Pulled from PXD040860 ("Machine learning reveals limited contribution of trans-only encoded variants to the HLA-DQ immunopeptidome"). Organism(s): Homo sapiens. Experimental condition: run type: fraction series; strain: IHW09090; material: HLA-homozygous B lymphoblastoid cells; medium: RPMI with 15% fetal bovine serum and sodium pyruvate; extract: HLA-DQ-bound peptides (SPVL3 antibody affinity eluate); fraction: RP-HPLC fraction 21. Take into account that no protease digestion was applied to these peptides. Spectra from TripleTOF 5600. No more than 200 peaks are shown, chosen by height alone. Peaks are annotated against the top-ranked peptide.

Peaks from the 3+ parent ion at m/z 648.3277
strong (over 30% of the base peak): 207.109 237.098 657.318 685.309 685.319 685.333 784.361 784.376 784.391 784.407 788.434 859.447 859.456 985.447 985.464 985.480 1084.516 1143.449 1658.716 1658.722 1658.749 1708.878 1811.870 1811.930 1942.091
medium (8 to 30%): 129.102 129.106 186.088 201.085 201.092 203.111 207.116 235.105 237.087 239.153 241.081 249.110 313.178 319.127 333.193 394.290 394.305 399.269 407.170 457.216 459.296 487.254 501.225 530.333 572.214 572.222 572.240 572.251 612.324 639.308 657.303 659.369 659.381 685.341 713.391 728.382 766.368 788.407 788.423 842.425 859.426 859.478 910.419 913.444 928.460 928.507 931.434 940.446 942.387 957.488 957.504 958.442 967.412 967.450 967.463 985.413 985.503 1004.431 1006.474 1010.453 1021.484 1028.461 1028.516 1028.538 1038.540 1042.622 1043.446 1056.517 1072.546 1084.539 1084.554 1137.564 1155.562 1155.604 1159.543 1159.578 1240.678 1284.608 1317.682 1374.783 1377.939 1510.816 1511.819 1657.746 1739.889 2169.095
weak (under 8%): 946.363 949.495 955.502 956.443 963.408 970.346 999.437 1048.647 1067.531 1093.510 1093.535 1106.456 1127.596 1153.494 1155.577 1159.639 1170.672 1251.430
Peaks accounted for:
* 459.296 = y4
* 530.333 = y5
* 572.240 = b6
* 659.369 = y6
* 685.319 = b7
* 766.368 = b8-H2O
* 784.391 = b8
* 788.407 = y7
* 842.425 = y8-NH3
* 859.456 = y8
* 910.419 = b10-H2O
* 967.450 = b11-H2O
* 985.464 = b11
* 1084.516 = b12
* 1137.564 = b13-H2O
* 1155.562 = b13
* 1159.578 = y12
* 1240.678 = y13-H2O
* 1284.608 = b14
* 1811.870 = b19
Top hit: DPSSGQLVSGGVAEEAKQAL - confident
Chemical formula: C81H135N23O32
Calculated monoisotopic mass: 1941.9643 Da
Backbone bonds with an ion: 10 of 19
Protein match: 2-iminobutanoate/2-iminopropanoate deaminase (RIDA, P52758)
Order taken from the database: D1-Q6, S9-G11, K17-A19